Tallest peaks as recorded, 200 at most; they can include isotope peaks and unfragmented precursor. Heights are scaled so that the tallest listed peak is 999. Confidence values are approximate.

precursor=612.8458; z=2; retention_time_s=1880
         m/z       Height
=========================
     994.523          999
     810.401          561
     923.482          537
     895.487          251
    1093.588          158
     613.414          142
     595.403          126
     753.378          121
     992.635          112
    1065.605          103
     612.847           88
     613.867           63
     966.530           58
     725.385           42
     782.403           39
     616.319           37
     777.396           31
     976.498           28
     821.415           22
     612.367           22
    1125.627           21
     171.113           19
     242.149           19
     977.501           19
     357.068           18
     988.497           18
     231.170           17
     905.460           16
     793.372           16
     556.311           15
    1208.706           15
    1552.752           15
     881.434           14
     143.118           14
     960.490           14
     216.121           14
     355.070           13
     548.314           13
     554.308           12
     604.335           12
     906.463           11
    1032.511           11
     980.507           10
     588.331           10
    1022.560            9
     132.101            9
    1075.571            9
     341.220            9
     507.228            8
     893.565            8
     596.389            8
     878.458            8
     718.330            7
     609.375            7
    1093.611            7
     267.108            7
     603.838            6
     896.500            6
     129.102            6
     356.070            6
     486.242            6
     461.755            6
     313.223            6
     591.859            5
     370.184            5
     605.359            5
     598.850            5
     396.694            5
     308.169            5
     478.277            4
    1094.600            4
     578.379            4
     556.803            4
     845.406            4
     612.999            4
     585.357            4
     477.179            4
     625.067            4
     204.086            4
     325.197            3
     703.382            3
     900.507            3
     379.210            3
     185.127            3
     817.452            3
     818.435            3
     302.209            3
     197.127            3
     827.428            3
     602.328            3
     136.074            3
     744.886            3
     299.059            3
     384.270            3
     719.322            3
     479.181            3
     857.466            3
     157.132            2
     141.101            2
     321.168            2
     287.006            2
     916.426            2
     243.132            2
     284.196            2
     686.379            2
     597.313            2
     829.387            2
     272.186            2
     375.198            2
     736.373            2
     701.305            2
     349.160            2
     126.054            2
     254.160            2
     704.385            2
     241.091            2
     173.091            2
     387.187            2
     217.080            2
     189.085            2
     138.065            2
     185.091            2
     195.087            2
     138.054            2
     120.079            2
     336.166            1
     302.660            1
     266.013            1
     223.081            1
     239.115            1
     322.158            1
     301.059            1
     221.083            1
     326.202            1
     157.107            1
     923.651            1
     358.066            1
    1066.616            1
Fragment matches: 132.101 is y1 +I, 231.170 is y2 +V, 302.209 is y3 +A, 609.375 is y6 +HGI, 325.197 is b3 +APR, 616.319 is b5 +YQ, 753.378 is b6 +H, 810.401 is b7 +G, 923.482 is b8 +I, 994.523 is b9 +A, 1093.588 is b10 +V, 284.196 is y3-H2O, 308.169 is b3-NH3, 793.372 is b7-NH3, 396.694 is b7-H2O 2+, 1075.571 is b10-H2O, 141.101 is a2, 725.385 is a6, 782.403 is a7, 895.487 is a8, 966.530 is a9, 603.838 is precursor-H2O 2+, 604.335 is precursor-NH3 2+, 612.847 is precursor 2+, 143.118 is int GI-CO, 157.132 is int IA-CO, 171.113 is int GI, 185.127 is int IA, 195.087 is int HG, 242.149 is int GIA, 254.160 is int PR, 341.220 is int GIAV, 379.210 is int HGIA, 136.074 is imm Y, 326.202 is b3 M+1, 1094.600 is b10 M+1
Interpretation: APRYQHGIAVI (99%)
PTMs: none | Chemical formula: C56H89N17O14 | Precursor error: -0.4 ppm | Explained intensity: 73% | Cleavages seen: 7 of 10 | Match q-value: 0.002 | Neutral mass: 1223.677 Da | Order taken from the database: A1-R3, Y4-Q5

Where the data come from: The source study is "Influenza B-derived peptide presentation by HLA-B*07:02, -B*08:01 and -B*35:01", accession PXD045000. Derived from Homo sapiens. Sample details: strain: C1R.B*07:02; material: B-lymphoblastoid cells; genotype: transfected with HLA-B*07:02; treatment: uninfected; extract: HLA class I peptides immunopurified with W6/32 antibody; fraction: pool 7. Digestion enzyme: none used. Instrument: Q Exactive.